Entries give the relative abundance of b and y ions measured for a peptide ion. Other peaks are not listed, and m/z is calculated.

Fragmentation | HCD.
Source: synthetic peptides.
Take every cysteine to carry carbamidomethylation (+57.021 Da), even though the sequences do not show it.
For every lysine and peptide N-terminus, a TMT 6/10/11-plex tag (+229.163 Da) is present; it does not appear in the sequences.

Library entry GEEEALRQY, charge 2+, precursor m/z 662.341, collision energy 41
182.081 8 y1
287.192 7 b1
310.140 3 y2
416.234 15 b2
466.241 7 y3
507.775 25 b7(2+)
545.277 36 b3
571.804 3 b8(2+)
579.325 6 y4
650.362 19 y5
674.319 96 b4
745.357 100 b5
779.405 15 y6
858.441 29 b6
908.447 13 y7
1037.490 4 y8

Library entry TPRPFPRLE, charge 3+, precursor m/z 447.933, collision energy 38
148.060 20 y1
257.653 4 y4(2+)
261.145 10 y2
292.690 68 b3(2+)
331.218 95 b1
341.216 7 b4(2+)
379.713 5 y6(2+)
414.750 58 b5(2+)
417.246 2 y3
463.276 8 b6(2+)
506.290 31 y8(2+)
514.298 100 y4
541.327 4 b7(2+)
661.367 18 y5
758.420 97 y6

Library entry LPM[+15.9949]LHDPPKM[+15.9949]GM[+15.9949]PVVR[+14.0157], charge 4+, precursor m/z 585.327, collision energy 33
189.135 11 y1
288.203 4 y2
343.254 11 b1
419.246 21 b5(2+)
440.307 1 b2
462.931 16 y10(3+)
476.760 100 b6(2+)
484.324 6 y4
501.274 2 y11(3+)
501.963 2 b9(3+)
525.286 3 b7(2+)
584.655 1 y13(3+)
587.342 15 b3
618.994 4 b12(3+)
645.367 10 y9(2+)
666.018 2 y15(3+)
693.894 65 y10(2+)
700.427 18 b4
751.407 9 y11(2+)
819.937 2 y12(2+)
837.485 1 b5
952.512 5 b6

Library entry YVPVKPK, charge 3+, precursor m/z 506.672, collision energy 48
376.276 23 y1
393.234 87 b1
415.797 5 y3(2+)
473.328 100 y2
492.302 41 b2
513.857 22 y5(2+)
523.344 2 b5(2+)
563.392 2 y6(2+)
589.355 3 b3
688.423 4 b4
830.586 2 y3
1026.708 3 y5

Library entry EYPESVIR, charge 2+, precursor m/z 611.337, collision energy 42
175.119 100 y1
288.203 10 y2
350.703 1 y6(2+)
359.213 76 b1
387.271 5 y3
474.303 42 y4
522.276 81 b2
603.346 3 y5
619.329 6 b3
700.399 29 y6
748.371 37 b4
835.404 52 b5
863.462 31 y7
934.472 11 b6

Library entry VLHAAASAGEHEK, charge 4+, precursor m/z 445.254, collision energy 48
290.194 54 b3(2+)
321.692 15 y3(2+)
325.713 25 b4(2+)
329.239 96 b1
361.232 14 b5(2+)
376.276 35 y1
396.750 4 b6(2+)
414.724 2 y5(2+)
440.266 1 b7(2+)
442.323 100 b2
450.243 2 y6(2+)
505.318 36 y2
579.382 8 b3
642.377 6 y3
650.419 2 b4
721.456 1 b5
828.441 2 y5

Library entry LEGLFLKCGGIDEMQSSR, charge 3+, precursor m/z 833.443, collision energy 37
175.119 50 y1
262.151 14 y2
343.254 66 b1
349.183 13 y3
472.297 52 b2
477.242 5 y4
529.318 33 b3
608.282 39 y5
630.410 45 b7(2+)
642.402 45 b4
710.425 19 b8(2+)
737.325 100 y6
738.936 14 b9(2+)
767.447 26 b10(2+)
789.471 43 b5
798.887 15 y12(2+)
823.989 13 b11(2+)
852.352 18 y7
855.429 13 y13(2+)
881.502 74 b12(2+)
902.555 25 b6
928.963 17 y14(2+)
946.024 40 b13(2+)
1011.544 11 b14(2+)
1014.016 20 y16(2+)
1022.457 9 y9
1078.537 20 y17(2+)
1162.605 16 b17(2+)
1239.509 26 y11

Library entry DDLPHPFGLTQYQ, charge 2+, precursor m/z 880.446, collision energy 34
147.076 15 y1
310.140 21 y2
345.197 10 b1
438.198 2 y3
452.740 7 b6(2+)
460.224 66 b2
526.274 19 b7(2+)
539.246 2 y4
554.785 51 b8(2+)
573.308 70 b3
611.327 26 b9(2+)
661.851 10 b10(2+)
670.361 39 b4
725.880 22 b11(2+)
807.420 100 b5
904.473 1 b6
953.473 10 y8
1051.541 4 b7
1108.562 4 b8
1187.584 2 y10
1221.646 3 b9
1322.694 1 b10